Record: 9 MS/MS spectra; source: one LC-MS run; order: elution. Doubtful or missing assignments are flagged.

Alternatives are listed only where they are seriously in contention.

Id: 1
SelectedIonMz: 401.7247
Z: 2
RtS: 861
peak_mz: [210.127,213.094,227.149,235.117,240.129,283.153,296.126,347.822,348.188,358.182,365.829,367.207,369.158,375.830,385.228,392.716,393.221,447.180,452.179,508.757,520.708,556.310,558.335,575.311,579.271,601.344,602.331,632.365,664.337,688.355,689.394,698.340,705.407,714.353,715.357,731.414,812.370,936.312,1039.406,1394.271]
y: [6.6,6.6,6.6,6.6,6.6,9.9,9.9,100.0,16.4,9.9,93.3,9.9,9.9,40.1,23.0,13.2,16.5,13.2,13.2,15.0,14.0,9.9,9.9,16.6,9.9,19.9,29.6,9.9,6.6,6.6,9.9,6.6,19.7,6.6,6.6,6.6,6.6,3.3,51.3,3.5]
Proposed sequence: no peptide assigned

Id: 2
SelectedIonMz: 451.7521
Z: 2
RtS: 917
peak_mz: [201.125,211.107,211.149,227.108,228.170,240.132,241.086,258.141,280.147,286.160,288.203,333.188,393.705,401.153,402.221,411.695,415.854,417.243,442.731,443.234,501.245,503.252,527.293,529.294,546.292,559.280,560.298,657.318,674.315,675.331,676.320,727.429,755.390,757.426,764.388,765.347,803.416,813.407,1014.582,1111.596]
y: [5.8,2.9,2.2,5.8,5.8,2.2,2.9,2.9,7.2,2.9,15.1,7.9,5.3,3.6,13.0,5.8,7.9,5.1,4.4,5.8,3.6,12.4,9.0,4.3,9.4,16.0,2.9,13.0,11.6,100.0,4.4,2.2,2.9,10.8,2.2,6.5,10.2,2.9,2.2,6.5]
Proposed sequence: VKEEELR (prob. 90%)
Cleavages seen: 5 of 6
Peak labels:
y2 +LR	288.20
y3 +E	417.24
y4 +E	546.29
y5 +E	675.33
y6 +K	803.42
y6^2	402.22
b2 +VK	228.17
y5-18	657.32
y6-17^2	393.71
parent-17^2	443.23

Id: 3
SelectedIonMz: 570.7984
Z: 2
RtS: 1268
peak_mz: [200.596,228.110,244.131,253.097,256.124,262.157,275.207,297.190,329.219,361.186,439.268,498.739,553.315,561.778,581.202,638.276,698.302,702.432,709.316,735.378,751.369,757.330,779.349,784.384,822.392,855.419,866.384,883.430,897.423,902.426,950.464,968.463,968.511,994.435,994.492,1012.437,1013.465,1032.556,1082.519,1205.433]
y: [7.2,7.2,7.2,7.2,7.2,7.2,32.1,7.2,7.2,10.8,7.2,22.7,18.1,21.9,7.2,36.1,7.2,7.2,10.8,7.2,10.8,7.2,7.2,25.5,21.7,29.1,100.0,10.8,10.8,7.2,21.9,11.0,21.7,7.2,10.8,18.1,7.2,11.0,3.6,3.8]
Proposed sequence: unknown

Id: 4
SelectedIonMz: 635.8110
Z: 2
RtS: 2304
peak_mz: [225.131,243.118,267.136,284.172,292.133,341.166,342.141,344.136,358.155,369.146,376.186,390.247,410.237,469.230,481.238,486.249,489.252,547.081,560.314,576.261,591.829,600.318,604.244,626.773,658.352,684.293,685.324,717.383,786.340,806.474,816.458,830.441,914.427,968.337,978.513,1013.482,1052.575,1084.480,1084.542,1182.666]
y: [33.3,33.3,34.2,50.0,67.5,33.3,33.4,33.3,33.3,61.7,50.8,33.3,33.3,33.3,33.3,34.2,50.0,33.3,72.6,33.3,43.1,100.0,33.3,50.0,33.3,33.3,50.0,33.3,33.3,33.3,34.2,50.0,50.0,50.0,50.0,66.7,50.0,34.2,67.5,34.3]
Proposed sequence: unknown

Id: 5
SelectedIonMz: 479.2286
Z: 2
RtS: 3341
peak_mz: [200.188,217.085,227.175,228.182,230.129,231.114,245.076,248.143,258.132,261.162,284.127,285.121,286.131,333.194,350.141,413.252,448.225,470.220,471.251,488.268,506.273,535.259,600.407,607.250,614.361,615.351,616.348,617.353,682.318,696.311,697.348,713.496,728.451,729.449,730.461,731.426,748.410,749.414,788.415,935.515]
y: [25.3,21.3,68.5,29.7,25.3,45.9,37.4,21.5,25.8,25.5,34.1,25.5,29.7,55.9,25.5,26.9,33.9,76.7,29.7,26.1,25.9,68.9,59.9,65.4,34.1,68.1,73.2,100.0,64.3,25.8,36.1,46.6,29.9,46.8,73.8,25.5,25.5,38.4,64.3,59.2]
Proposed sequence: QFFSDWK (prob. 80%); alternatively other (prob. 20%)
Peak labels:
y2 +WK	333.19
y3 +D	448.23
y4 +S	535.26
y5 +F	682.32
b5-18	607.25
a2	248.14
parent-18^2	470.22

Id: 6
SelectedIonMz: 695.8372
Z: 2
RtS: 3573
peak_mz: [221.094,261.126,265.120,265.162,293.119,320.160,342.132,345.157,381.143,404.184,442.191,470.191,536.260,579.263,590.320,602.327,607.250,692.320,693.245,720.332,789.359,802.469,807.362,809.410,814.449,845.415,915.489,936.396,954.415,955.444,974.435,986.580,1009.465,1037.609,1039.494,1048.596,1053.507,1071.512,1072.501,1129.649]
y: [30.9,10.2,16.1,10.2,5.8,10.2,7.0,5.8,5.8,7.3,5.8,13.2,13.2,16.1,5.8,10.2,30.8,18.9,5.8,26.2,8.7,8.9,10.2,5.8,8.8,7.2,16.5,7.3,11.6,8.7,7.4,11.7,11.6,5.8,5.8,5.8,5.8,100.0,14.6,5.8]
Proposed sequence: YGVPEDQHLSFV (prob. 85%); alternatively other (prob. 15%)
Cleavages seen: 5 of 11
Peak labels:
y5	602.33
y7 +DQ	845.42
y9 +PE	1071.51
y9^2	536.26
b2 +YG	221.09
b3 +V	320.16
b9	1039.49
y9-18	1053.51
int PED	342.13
int PEDQ	470.19
int PEDQH	607.25
int PEDQHL	720.33

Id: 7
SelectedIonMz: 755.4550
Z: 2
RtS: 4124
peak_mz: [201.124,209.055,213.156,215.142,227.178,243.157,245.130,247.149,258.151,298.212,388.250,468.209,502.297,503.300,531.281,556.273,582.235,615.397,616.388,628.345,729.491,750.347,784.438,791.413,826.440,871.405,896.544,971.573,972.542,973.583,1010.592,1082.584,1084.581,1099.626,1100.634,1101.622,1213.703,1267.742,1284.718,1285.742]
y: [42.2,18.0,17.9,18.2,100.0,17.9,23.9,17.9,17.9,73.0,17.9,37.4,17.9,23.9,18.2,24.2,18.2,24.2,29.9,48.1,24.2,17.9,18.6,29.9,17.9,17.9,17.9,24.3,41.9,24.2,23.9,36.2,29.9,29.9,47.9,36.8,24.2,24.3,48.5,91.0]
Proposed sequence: no confident match

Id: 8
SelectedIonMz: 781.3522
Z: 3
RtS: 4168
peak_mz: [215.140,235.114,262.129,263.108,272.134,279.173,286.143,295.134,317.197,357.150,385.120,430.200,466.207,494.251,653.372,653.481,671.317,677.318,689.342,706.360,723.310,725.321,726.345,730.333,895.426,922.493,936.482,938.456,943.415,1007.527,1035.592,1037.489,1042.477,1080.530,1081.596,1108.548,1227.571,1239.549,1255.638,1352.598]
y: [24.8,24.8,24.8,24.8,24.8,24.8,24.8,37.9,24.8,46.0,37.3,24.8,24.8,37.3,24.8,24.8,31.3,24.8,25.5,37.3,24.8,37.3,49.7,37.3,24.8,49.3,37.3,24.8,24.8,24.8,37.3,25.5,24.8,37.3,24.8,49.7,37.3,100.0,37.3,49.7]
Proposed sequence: not identified

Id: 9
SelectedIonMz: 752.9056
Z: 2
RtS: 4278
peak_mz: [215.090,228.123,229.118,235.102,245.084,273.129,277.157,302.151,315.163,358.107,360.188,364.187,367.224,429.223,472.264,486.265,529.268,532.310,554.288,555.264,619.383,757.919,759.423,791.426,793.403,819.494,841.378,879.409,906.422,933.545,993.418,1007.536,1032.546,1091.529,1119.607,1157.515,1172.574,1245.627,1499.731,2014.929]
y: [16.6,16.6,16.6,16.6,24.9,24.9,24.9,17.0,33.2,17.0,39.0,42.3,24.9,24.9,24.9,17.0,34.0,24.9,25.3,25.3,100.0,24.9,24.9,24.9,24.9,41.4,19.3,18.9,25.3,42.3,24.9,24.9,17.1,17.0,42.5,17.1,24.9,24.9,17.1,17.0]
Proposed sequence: QGSIWNTVPVYLK (prob. 85%); alternatively other (prob. 15%)
Cleavages seen: 5 of 12
Peak labels:
y5	619.38
y7 +TV	819.49
y8 +N	933.55
y9 +W	1119.61
b11	1245.63
b5-17	555.26

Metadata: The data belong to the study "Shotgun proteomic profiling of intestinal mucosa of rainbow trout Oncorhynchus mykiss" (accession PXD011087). Biological source: Oncorhynchus mykiss. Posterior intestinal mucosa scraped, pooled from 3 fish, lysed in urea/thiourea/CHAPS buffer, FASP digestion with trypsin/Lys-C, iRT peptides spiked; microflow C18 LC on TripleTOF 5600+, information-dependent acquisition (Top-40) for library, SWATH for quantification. Proteins were cut into peptides with trypsin. Analysis was carried out on TripleTOF 5600.